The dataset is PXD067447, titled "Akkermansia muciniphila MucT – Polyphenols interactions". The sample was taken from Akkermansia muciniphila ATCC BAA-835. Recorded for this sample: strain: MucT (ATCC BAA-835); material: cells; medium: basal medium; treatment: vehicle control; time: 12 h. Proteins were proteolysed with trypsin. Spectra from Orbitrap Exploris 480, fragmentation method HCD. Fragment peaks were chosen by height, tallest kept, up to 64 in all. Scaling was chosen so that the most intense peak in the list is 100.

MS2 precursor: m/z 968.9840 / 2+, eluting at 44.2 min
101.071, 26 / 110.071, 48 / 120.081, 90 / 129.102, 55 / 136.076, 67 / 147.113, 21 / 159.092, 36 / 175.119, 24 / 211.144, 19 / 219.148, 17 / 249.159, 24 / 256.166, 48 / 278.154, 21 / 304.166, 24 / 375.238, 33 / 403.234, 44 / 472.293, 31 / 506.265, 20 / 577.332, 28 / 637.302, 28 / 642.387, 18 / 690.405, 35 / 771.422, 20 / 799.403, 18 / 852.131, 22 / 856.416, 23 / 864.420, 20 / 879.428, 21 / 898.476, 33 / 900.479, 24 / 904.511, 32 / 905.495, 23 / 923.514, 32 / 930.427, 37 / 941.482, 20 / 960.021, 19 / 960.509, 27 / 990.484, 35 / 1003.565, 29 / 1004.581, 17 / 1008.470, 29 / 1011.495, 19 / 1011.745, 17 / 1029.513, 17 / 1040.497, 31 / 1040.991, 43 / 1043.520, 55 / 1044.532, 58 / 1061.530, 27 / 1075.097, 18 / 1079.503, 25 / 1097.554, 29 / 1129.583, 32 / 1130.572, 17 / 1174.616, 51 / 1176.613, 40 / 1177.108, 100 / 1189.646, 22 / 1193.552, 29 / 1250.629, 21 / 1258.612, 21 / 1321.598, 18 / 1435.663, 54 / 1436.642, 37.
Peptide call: VGVFVNQNAEEIMDIMK
Conf.: 99%
Alternatives: n/a
Mods: none
Calculated mass: 1935.9434 Da
Intensity explained: 31%
Backbone bonds with an ion: 12 of 16
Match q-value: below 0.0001
Source protein: N-(5'-phosphoribosyl)anthranilate isomerase (trpF, B2ULG8)
Location: 58-74
Neutral mass: 1935.953 Da
Order not shown by the fragments: V1-V3, E11-I12, D14-I15
Peaks accounted for:
y1 +K: 147.11
y2 +M: 278.15
y4 +DI: 506.27
y5 +M: 637.30
y7 +EI: 879.43
y8 +E: 1008.47
y9 +A: 1079.50
y10 +N: 1193.55
y11 +Q: 1321.60
y12 +N: 1435.66
b3 +VGV: 256.17
b4 +F: 403.23
b10-H2O: 1040.50
a2: 129.10
a4: 375.24
int. GVF: 304.17
imm. Q: 101.07
imm. F: 120.08